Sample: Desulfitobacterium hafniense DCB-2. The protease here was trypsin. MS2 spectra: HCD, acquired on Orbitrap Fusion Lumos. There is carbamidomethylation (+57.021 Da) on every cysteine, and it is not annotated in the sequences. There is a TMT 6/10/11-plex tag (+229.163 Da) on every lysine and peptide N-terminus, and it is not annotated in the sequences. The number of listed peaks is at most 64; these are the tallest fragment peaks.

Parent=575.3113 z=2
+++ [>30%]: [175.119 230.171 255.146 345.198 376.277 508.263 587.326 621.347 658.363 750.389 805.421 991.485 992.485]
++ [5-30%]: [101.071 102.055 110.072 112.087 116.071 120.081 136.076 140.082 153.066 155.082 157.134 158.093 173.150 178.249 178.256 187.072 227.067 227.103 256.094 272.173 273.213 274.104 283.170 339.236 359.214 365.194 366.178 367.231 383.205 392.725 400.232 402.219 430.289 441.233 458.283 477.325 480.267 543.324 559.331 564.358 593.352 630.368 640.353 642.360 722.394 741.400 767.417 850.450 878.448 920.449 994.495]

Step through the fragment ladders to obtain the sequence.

Precursor record: m/z 575.3113 | charge 2+ | neutral mass 1148.608 Da.

From the C-terminus, the y series, with water plus one proton (19.018) as its origin:
y1 175.119: +156.101 = R
y2 272.173: +97.054 = P
y3 400.232: +128.059 = Q
y5 642.360: +242.128 = a gap that may be E + L/I (this step gives no order)
y6 805.421: +163.061 = Y
Interval from the last y ion to the full peptide (MH+): 344.19 = D with the terminal +229.16

b ions, from the N-terminus, starting at a proton (1.007):
b1 345.198: +344.191 = D with the terminal +229.16
b2 508.263: +163.065 = Y
b3 621.347: +113.084 = L/I
b4 750.389: +129.042 = E
b5 878.448: +128.059 = Q
Step from the final b ion to the whole peptide (MH+ - H2O): 253.16 = a gap that may be P + R (this step gives no order)

The sequence assigned to this spectrum is DYLEQPR, and its computed mass is 1148.603 Da. These steps cannot tell L from I.

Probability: 99%
Explained peaks:
101.071 → imm. Q
102.055 → imm. E
112.087 → imm. R-NH3
136.076 → imm. Y
158.093 → y1-NH3
175.119 → y1
230.171 → intact tag
255.146 → y2-NH3
272.173 → y2
345.198 → b1
383.205 → y3-NH3
400.232 → y3
480.267 → a2
508.263 → b2
593.352 → a3
621.347 → b3
642.360 → y5
722.394 → a4
750.389 → b4
805.421 → y6
850.450 → a5
878.448 → b5